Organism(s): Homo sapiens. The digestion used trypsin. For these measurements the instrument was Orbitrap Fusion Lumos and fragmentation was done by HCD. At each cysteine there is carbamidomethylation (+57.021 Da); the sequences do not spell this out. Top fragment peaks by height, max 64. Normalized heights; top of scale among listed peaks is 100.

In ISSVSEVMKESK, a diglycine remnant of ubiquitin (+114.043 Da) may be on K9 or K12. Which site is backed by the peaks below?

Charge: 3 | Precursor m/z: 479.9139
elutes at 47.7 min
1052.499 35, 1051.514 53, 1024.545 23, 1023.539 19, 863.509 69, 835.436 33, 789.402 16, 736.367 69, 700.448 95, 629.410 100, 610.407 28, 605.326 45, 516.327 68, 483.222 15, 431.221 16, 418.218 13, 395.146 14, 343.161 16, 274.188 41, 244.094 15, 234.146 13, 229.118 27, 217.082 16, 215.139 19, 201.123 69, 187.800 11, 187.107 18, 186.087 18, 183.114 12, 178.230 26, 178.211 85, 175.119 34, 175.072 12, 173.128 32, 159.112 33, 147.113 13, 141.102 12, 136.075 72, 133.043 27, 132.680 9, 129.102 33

On the basis of y1 at 147.113 and y2 at 234.146, the site that fits is K9, not K12. The modified site is K9, giving ISSVSEVMK[GG]ESK.

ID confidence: very high, 99%
Peak assignments: 201.123 = b2 | 736.367 = y5 | 1051.514 = y8 | 605.326 = y4 | 129.102 = y1-H2O | 835.436 = y6 | 173.128 = a2 | 418.218 = y6++ | 234.146 = y2 | 147.113 = y1 | 183.114 = b2-H2O